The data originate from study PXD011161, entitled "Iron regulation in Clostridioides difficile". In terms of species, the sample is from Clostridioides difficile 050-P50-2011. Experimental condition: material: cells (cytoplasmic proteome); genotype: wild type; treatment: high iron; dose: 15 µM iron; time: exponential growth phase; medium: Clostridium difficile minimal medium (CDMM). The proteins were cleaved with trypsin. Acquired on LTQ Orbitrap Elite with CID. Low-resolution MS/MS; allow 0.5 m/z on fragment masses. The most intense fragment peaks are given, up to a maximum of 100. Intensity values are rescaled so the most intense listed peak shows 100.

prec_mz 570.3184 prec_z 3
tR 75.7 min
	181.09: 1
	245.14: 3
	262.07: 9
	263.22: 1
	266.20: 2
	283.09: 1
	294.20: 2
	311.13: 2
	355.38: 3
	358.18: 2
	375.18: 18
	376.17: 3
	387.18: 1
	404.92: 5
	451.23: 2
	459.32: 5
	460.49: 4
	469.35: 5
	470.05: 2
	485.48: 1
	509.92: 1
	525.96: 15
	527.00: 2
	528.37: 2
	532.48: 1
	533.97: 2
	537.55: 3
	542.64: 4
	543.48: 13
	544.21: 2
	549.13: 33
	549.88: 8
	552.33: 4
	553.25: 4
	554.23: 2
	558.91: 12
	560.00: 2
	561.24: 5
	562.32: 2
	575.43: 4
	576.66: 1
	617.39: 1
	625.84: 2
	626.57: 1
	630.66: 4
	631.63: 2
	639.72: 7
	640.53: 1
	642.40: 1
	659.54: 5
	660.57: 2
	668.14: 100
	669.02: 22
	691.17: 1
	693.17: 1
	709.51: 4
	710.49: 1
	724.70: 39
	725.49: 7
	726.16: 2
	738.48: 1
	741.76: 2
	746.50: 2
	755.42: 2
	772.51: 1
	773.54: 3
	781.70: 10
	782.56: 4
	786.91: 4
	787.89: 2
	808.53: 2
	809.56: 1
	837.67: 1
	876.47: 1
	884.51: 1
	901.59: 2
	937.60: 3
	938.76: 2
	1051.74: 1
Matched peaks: 459.32 y5 | 709.51 y7 +HL | 355.38 y7^2+ | 404.92 y8^2+ +V | 937.60 y9 +E | 469.35 y9^2+ | 525.96 y10^2+ +L | 575.43 y11^2+ +V | 668.14 y13^2+ +GQ | 724.70 y14^2+ +I | 781.70 y15^2+ +N | 262.07 b2 +M[Oxidation]N | 375.18 b3 +I | 245.14 b2-NH3 | 376.17 b3 isotope | 710.49 y7 isotope | 938.76 y9 isotope
Best hit: M[Oxidation]NIGQVLEVHLGLAAK - secure, 99%
Mods: oxidation on M1; Theoretical neutral mass: 1707.9342 Da; Cleavages seen: 9 of 15; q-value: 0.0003; Neutral mass: 1707.933 Da; Residues the ladder does not order: G4-Q5, H10-L11, G12-K16